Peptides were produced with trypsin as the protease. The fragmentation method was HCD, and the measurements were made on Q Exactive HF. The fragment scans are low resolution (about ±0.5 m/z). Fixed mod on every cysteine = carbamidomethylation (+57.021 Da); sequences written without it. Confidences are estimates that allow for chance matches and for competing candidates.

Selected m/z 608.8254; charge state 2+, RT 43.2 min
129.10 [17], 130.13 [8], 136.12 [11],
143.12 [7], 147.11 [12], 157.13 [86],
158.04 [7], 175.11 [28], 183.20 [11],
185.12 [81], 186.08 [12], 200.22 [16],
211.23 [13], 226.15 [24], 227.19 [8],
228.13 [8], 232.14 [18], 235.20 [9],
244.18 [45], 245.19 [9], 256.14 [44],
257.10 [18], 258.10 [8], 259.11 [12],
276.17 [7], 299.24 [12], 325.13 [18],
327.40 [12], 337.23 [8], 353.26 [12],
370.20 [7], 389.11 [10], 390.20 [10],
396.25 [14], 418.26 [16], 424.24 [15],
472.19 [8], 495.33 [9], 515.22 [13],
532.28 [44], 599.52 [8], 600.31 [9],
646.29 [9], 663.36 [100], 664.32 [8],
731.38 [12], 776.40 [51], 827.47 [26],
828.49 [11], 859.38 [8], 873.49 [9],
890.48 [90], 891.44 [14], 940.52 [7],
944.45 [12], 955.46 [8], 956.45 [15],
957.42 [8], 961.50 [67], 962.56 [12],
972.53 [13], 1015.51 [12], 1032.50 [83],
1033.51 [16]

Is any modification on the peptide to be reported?
Negative.

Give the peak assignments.
175.11 (y1); 418.26 (y4); 532.28 (y5); 663.36 (y6); 776.40 (y7); 890.48 (y8); 961.50 (y9); 1032.50 (y10); 185.12 (b2); 256.14 (b3); 515.22 (y5-NH3); 646.29 (y6-NH3); 944.45 (y9-NH3); 1015.51 (y10-NH3); 424.24 (b5-NH3); 228.13 (a3); 299.24 (a4); 157.13 (a2 or y1-H2O); 664.32 (y6 isotope); 891.44 (y8 isotope); 962.56 (y9 isotope); 1033.51 (y10 isotope)

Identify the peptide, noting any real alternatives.
ALAANLMNSGVR
Probability correct: 0.99